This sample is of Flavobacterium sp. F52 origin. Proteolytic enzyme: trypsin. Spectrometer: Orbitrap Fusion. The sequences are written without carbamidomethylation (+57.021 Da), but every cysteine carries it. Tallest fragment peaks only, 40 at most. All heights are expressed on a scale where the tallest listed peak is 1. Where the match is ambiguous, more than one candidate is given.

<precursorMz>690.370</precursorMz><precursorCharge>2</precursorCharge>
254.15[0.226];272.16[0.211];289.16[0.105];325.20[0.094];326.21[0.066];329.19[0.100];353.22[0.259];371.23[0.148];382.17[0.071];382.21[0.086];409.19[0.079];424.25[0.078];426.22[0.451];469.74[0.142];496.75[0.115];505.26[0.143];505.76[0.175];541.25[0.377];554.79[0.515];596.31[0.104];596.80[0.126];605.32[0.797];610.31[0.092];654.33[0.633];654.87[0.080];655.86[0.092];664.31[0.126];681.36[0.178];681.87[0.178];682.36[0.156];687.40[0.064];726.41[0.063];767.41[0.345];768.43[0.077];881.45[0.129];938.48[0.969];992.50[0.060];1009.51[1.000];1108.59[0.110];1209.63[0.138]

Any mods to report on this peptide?
None to report.

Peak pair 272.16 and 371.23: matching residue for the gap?
Taking the difference yields 99.07, in agreement with valine (V), residue mass 99.07.

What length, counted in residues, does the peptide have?
The peptide has 13 residues.

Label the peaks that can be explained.
289.16 y2 | 426.22 y3 | 541.25 y4 | 654.33 y5 | 767.41 y6 | 881.45 y7 | 938.48 y8 | 469.74 y8^2 | 1009.51 y9 | 505.26 y9^2 | 1108.59 y10 | 554.79 y10^2 | 1209.63 y11 | 605.32 y11^2 | 272.16 b3 | 371.23 b4 | 726.41 b8 | 496.75 y9-NH3^2 | 596.80 y11-NH3^2 | 254.15 b3-H2O | 353.22 b4-H2O | 424.25 b5-H2O | 681.36 prec-H2O^2 | 505.76 y9^2 iso1 | 681.87 prec-H2O^2 iso1

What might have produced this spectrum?
AVTVAGNLLDHNR
Assignment confidence: 99%

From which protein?
Methionine synthase (metH_1, A0AAC9GH92, Flavobacterium anhuiense), residues 531 to 543; it is shared, with other genes numbering 2.

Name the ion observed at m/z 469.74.
The identity of the m/z 469.74 peak is y8^2: the last 8 residues (GNLLDHNR), charge 2+.